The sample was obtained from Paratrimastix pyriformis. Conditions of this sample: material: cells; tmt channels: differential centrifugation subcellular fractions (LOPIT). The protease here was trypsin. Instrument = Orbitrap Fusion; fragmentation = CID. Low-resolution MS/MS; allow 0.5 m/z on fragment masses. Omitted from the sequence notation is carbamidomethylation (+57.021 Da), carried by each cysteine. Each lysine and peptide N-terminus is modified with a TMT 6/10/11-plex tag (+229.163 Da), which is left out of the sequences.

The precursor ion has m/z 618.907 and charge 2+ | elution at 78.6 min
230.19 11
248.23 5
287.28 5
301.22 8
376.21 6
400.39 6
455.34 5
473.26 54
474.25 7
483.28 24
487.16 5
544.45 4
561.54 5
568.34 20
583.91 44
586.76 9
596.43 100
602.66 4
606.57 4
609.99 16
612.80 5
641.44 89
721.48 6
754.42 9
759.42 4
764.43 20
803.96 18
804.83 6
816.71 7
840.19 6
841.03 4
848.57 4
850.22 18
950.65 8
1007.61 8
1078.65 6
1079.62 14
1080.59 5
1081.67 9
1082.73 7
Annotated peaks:
376.21,y(1)
473.26,y(2)
544.45,y(3)
641.44,y(4)
754.42,y(5)
950.65,y(7)
287.28,b(1)
483.28,b(3)
596.43,b(4)
764.43,b(6)
568.34,a(4)
609.99,p-H2O^2
474.25,y(2)+i
Best match: GPVIPAPK
Estimated probability: 0.99
Alternatives: none close
Mods: only the fixed ones
Molecular formula: C53[13C]8H103N11[15N]2O13
Calculated mass: 1235.8007 Da
Species: Paratrimastix pyriformis
Neutral mass: 1235.799 Da
Residues the ladder does not order: P2-V3